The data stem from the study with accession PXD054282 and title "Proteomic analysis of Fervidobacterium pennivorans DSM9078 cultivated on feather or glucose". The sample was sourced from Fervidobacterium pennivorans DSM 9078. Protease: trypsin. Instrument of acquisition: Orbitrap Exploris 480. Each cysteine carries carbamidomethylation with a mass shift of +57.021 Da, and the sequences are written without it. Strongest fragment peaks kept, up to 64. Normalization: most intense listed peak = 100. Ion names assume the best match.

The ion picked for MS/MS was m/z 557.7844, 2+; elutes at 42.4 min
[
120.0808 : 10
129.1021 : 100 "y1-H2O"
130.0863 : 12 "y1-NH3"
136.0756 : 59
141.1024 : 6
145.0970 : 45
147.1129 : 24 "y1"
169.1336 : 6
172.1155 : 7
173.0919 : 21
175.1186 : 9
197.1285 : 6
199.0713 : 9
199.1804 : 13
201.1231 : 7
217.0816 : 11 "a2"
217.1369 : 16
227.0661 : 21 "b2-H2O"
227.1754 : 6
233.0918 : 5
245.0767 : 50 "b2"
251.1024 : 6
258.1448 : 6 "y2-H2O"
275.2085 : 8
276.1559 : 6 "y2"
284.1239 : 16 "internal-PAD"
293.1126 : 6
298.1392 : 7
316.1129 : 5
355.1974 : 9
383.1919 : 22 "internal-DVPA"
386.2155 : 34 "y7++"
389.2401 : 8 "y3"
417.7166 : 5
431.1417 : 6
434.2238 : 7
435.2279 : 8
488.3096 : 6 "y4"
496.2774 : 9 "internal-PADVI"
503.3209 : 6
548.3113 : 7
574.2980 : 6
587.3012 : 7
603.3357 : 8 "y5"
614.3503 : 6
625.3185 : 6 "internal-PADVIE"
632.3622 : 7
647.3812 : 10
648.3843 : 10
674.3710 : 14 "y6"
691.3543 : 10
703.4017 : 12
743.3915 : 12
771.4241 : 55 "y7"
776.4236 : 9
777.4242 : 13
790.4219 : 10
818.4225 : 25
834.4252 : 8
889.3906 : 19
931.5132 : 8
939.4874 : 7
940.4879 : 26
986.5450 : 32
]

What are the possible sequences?
EDVPADVIEK [confident, 99%]
Likely interfering peptide: GVKLDTELDAEDLKK [z=3] - y2 275.21, y4 503.32, b6 614.35, y5 632.36, y6 703.40, b7 743.39, y7 818.42, y8 931.51